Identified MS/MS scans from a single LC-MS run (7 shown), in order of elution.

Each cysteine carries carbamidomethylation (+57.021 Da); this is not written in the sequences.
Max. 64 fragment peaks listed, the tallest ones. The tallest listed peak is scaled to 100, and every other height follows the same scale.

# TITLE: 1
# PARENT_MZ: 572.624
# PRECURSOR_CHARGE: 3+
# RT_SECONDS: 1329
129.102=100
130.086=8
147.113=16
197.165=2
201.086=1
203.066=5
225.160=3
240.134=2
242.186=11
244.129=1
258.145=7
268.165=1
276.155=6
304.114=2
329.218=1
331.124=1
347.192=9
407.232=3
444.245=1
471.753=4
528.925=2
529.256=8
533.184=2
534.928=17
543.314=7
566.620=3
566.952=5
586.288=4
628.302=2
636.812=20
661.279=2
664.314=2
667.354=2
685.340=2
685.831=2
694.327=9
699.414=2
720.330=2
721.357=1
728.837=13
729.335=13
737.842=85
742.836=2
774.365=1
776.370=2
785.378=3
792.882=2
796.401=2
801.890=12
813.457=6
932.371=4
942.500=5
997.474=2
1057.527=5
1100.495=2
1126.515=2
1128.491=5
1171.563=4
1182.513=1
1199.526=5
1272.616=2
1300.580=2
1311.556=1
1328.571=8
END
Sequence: LKSDTNDENRPVAEK
Confidence in the match: almost certain
Next best: none
Calculated mass: 1714.8486 Da
Explained intensity: 86%
Stretches of unproven order: P11-V12
Peak annotations:
147.113 y1
276.155 y2
347.192 y3
543.314 y5
699.414 y6
813.457 y7
407.232 y7++
942.500 y8
471.753 y8++
1057.527 y9
1171.563 y10
586.288 y10++
1272.616 y11
636.812 y11++
694.327 y12++
737.842 y13++
801.890 y14++
534.928 y14+++
242.186 b2
329.218 b3
444.245 b4
774.365 b7
685.340 b12++
785.378 b14++
129.102 y1-H2O
130.086 y1-NH3
258.145 y2-H2O
628.302 y11-NH3++
728.837 y13-H2O++
729.335 y13-NH3++
792.882 y14-H2O++
225.160 b2-NH3
776.370 b14-H2O++
566.620 parent-H2O+++
566.952 parent-NH3+++
201.086 internal AE
203.066 internal SD
268.165 internal PVA
304.114 internal SDT
331.124 internal DTN

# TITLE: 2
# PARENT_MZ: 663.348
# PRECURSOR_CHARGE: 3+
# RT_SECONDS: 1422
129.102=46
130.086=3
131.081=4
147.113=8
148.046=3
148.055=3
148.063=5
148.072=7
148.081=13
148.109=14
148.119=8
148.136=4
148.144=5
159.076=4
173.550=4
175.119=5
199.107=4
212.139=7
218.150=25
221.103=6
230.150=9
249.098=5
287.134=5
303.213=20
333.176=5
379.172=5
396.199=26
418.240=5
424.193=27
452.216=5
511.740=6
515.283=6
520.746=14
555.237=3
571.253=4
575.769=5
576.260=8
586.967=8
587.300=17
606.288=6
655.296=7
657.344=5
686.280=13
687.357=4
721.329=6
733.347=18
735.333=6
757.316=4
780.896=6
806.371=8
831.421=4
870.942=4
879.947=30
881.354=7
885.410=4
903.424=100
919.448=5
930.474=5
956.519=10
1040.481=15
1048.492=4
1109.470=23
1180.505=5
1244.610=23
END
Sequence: KTPTSTKPVESVAEDDKR
Confidence in the match: almost certain
Next best: none
Calculated mass: 1987.0222 Da
Explained intensity: 24%
Stretches of unproven order: T6-K7, P8-V9, S11-V12, A13-D15
Peak annotations:
175.119 y1
303.213 y2
418.240 y3
733.347 y6
919.448 y8
1048.492 y9
1244.610 y11
780.896 y14++
831.421 y15++
879.947 y16++
586.967 y16+++
930.474 y17++
230.150 b2
515.283 b5
870.942 y16-H2O++
212.139 b2-H2O
657.344 parent-H2O+++

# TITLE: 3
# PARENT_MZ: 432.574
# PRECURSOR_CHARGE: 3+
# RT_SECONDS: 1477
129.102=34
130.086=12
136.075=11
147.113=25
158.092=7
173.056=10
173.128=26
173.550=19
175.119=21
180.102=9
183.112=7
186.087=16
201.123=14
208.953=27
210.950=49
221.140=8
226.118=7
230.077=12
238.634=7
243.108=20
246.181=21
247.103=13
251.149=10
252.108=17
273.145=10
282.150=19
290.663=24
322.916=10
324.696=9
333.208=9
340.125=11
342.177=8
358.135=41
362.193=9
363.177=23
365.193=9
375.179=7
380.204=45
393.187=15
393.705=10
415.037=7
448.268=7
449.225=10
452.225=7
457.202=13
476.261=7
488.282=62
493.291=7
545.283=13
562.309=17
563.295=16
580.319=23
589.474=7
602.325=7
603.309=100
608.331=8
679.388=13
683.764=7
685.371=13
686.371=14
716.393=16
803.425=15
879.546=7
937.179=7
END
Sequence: KNHLSIDGGQVK
Confidence in the match: almost certain
Next best: none
Calculated mass: 1294.6993 Da
Explained intensity: 66%
Stretches of unproven order: K1-H3, G8-Q10
Peak annotations:
147.113 y1
246.181 y2
488.282 y5
603.309 y6
716.393 y7
803.425 y8
380.204 b3
493.291 b4
580.319 b5
290.663 b5++
129.102 y1-H2O
130.086 y1-NH3
393.705 y8-NH3++
226.118 b2-NH3
362.193 b3-H2O
363.177 b3-NH3
476.261 b4-NH3
238.634 b4-NH3++
562.309 b5-H2O
563.295 b5-NH3
282.150 b5-NH3++
158.092 internal GQ-CO
173.056 internal DG
173.128 internal LS-CO
183.112 internal LS-H2O
186.087 internal GQ
201.123 internal LS
230.077 internal DGG
243.108 internal GGQ
251.149 internal HL
252.108 internal NH
342.177 internal GGQV
358.135 internal DGGQ
365.193 internal NHL
452.225 internal NHLS

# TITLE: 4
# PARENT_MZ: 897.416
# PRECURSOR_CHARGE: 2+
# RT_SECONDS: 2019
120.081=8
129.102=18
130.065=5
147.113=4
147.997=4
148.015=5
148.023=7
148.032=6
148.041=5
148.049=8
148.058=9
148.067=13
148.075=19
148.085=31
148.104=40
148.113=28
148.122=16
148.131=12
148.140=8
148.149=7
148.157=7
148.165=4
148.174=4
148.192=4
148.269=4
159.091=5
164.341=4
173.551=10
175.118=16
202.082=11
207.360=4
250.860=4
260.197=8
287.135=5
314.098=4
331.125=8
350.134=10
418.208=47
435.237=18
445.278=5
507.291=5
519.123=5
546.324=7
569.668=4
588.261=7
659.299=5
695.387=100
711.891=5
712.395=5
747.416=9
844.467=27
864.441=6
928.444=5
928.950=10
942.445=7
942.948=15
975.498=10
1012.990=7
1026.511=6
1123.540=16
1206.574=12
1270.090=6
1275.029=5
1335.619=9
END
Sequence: SNEKEACGWWTANIK
Confidence in the match: highly likely
Next best: none
Calculated mass: 1792.8203 Da
Explained intensity: 15%
Stretches of unproven order: S1-N2, G8-W10, A12-N13
Peak annotations:
147.113 y1
260.197 y2
445.278 y4
546.324 y5
975.498 y8
1206.574 y10
1335.619 y11
202.082 b2
331.125 b3
588.261 b5
659.299 b6
129.102 y1-H2O
314.098 b3-NH3
159.091 W immonium

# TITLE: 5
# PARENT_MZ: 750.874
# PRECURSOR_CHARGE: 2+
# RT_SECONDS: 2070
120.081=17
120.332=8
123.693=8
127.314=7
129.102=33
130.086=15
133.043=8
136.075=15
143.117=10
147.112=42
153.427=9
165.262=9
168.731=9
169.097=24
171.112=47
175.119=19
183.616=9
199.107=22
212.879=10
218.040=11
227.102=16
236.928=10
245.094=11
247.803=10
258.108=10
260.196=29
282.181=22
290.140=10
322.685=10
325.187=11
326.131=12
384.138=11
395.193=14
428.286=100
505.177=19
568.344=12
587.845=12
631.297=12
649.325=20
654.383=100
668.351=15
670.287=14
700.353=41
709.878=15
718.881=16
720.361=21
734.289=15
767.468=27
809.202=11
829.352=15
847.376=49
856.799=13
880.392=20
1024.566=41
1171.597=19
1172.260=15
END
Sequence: TPMM[+15.9949]EQLPEPAIK
Confidence in the match: almost certain
Next best: none
Calculated mass: 1499.7364 Da
Explained intensity: 66%
Stretches of unproven order: E5-Q6, P8-E9, P10-A11
Peak annotations:
147.112 y1
260.196 y2
428.286 y4
654.383 y6
767.468 y7
1024.566 y9
1171.597 y10
700.353 y12++
199.107 b2
734.289 b6
847.376 b7
129.102 y1-H2O
130.086 y1-NH3
668.351 y12-CH4SO++
670.287 b6-CH4SO
829.352 b7-H2O
171.112 a2
718.881 parent-CH4SO++
169.097 internal PA
227.102 internal PE
258.108 internal EQ
282.181 internal PAI
395.193 internal PEPA
505.177 internal PMM[+15.9949]E

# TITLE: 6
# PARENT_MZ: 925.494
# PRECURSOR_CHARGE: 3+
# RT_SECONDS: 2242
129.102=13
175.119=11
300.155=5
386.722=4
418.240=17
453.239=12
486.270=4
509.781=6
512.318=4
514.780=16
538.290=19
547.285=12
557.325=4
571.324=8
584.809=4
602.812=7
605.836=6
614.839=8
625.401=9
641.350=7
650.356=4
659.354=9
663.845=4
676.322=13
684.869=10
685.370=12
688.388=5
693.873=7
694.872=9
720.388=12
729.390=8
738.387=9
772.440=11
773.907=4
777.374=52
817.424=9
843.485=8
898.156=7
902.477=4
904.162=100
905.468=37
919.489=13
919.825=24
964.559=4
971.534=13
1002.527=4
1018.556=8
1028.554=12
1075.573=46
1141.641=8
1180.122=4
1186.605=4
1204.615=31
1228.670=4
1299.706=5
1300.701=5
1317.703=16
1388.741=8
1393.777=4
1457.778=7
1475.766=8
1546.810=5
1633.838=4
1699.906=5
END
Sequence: LRELLM[+15.9949]AQGLSASALEGLKTEEGSVR
Confidence in the match: almost certain
Next best: none
Calculated mass: 2773.4644 Da
Explained intensity: 94%
Stretches of unproven order: L1-L4, A7-Q8, G23-V25
Peak annotations:
175.119 y1
418.240 y4
547.285 y5
676.322 y6
777.374 y7
905.468 y8
453.239 y8++
1018.556 y9
509.781 y9++
1075.573 y10
538.290 y10++
1204.615 y11
602.812 y11++
1317.703 y12
659.354 y12++
1388.741 y13
694.872 y13++
1475.766 y14
738.387 y14++
1546.810 y15
773.907 y15++
1633.838 y16
817.424 y16++
902.477 y18++
512.318 b4
625.401 b5
772.440 b6
386.722 b6++
971.534 b8
486.270 b8++
1028.554 b9
514.780 b9++
1141.641 b10
571.324 b10++
1228.670 b11
614.839 b11++
1299.706 b12
650.356 b12++
693.873 b13++
1457.778 b14
729.390 b14++
1699.906 b16
1186.605 y11-H2O
1180.122 y23-NH3++
964.559 b9-CH4SO
605.836 b11-H2O++
641.350 b12-H2O++
684.869 b13-H2O++
1393.777 b14-CH4SO
720.388 b14-H2O++
904.162 parent-CH4SO+++
919.489 parent-H2O+++
919.825 parent-NH3+++
300.155 internal LEG
685.370 b13-H2O++ iso1
1300.701 b12 iso1

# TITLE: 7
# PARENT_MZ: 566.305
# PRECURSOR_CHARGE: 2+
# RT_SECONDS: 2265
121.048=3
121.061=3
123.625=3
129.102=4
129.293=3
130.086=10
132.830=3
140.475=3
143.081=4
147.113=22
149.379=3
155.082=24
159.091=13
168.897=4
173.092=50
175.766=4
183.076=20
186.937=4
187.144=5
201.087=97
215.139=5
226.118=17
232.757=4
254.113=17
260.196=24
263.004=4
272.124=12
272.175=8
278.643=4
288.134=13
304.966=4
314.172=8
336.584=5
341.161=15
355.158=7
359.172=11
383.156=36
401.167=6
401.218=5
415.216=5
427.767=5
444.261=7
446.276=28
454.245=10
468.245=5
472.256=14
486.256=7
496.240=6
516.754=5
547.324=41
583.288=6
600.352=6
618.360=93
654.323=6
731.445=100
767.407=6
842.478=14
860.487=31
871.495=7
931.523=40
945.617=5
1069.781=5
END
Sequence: EAAELATWIK
Confidence in the match: almost certain
Next best: none
Calculated mass: 1130.5972 Da
Explained intensity: 79%
Stretches of unproven order: E1-A2
Peak annotations:
147.113 y1
260.196 y2
446.276 y3
547.324 y4
618.360 y5
731.445 y6
860.487 y7
931.523 y8
201.087 b2
272.124 b3
401.167 b4
129.102 y1-H2O
130.086 y1-NH3
600.352 y5-H2O
842.478 y7-H2O
183.076 b2-H2O
254.113 b3-H2O
383.156 b4-H2O
496.240 b5-H2O
173.092 a2
143.081 internal AA
288.134 internal TW
314.172 internal AEL
341.161 internal ATW-H2O
359.172 internal ATW
401.218 internal TWI
415.216 internal ELAT
472.256 internal LATW
159.091 W immonium

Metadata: Protease: trypsin. The spectra were recorded on Orbitrap Fusion.